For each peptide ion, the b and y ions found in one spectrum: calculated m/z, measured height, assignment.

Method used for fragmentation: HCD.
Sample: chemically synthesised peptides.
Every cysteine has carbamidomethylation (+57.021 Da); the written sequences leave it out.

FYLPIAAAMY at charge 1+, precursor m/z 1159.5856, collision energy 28
736.370[1.000] [y7]
847.471[0.560] [b8]
311.139[0.530] [b2]
521.276[0.470] [b4]
776.434[0.390] [b7]
705.397[0.350] [b6]
978.512[0.250] [b9]
634.360[0.190] [b5]
849.454[0.160] [y8]
313.122[0.100] [y2]
182.081[0.030] [y1]
455.196[0.030] [y4]

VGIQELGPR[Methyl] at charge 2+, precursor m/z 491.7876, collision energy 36
713.394[1.000] [y6]
585.336[0.790] [y5]
456.293[0.610] [y4]
343.209[0.560] [y3]
883.500[0.540] [y8]
286.187[0.130] [y2]
826.478[0.120] [y7]
157.097[0.110] [b2]
189.135[0.110] [y1]
270.181[0.070] [b3]
228.650[0.020] [y4^2+]
398.240[0.020] [b4]
357.201[0.010] [y6^2+]
527.282[0.010] [b5]

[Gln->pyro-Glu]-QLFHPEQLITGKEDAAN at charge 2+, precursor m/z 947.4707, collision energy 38
509.251[1.000] [b4]
863.405[0.670] [b7]
976.489[0.590] [b8]
735.346[0.280] [b6]
1089.573[0.230] [b9]
835.413[0.160] [y15^2+]
133.061[0.070] [y1]
704.321[0.070] [y7]
805.369[0.060] [y8]
1247.642[0.060] [b11]
372.192[0.050] [b3]
606.303[0.050] [b5]
1190.620[0.050] [b10]
204.098[0.040] [y2]
225.123[0.040] [b2]
647.299[0.040] [y6]
810.407[0.040] [b14^2+]
595.814[0.030] [b10^2+]
1375.737[0.030] [b12]
752.893[0.020] [b13^2+]
1385.691[0.020] [y13]

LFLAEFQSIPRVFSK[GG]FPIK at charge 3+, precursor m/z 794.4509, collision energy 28
1061.578[1.000] [b17^2+]
1004.554[0.590] [y16^2+]
1061.096[0.580] [y17^2+]
261.160[0.500] [b2]
969.036[0.330] [y15^2+]
904.515[0.300] [y14^2+]
374.244[0.140] [b3]
666.893[0.140] [y10^2+]
357.250[0.110] [y3]
766.951[0.110] [y12^2+]
830.980[0.110] [y13^2+]
1134.631[0.080] [y18^2+]
723.435[0.040] [y11^2+]
445.281[0.030] [b4]
574.324[0.030] [b5]
147.113[0.020] [y1]
504.318[0.020] [y4]
721.392[0.010] [b6]
833.488[0.010] [y6]
936.483[0.010] [b8]
980.556[0.010] [y7]
1332.779[0.010] [y10]

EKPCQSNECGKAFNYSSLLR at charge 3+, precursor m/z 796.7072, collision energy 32
1065.988[1.000] [y18^2+]
1070.563[0.523] [y9]
999.526[0.420] [y8]
852.457[0.341] [y7]
575.351[0.227] [y5]
738.414[0.227] [y6]
1017.462[0.227] [y17^2+]
873.417[0.205] [y15^2+]
937.447[0.182] [y16^2+]
175.119[0.136] [y1]
708.359[0.102] [y12^2+]
1255.679[0.102] [y11]
488.319[0.068] [y4]
1415.710[0.068] [y12]
288.203[0.045] [y2]
567.221[0.045] [b9^2+]
599.833[0.045] [y10^2+]
695.298[0.045] [b12^2+]
829.901[0.045] [y14^2+]
1198.658[0.045] [y10]
258.145[0.034] [b2]
772.880[0.034] [y13^2+]
1133.435[0.034] [b9]
401.287[0.023] [y3]
515.228[0.023] [b4]
628.343[0.023] [y11^2+]
643.287[0.023] [b5]
973.404[0.023] [b8]
1190.457[0.023] [b10]
1658.796[0.023] [y14]
1745.828[0.023] [y15]
355.198[0.011] [b3]

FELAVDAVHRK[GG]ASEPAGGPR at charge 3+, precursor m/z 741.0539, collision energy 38
773.914[1.000] [y14^2+]
277.118[0.940] [b2]
831.427[0.790] [y15^2+]
916.480[0.770] [y17^2+]
973.022[0.700] [y18^2+]
880.961[0.590] [y16^2+]
554.305[0.520] [y6]
175.119[0.270] [y1]
688.861[0.230] [y12^2+]
738.395[0.180] [y13^2+]
1083.554[0.160] [y10]
390.202[0.140] [b3]
457.252[0.120] [y5]
1037.543[0.110] [y19^2+]
770.379[0.100] [y8]
841.416[0.100] [y9]
620.331[0.080] [y11^2+]
386.215[0.060] [y4]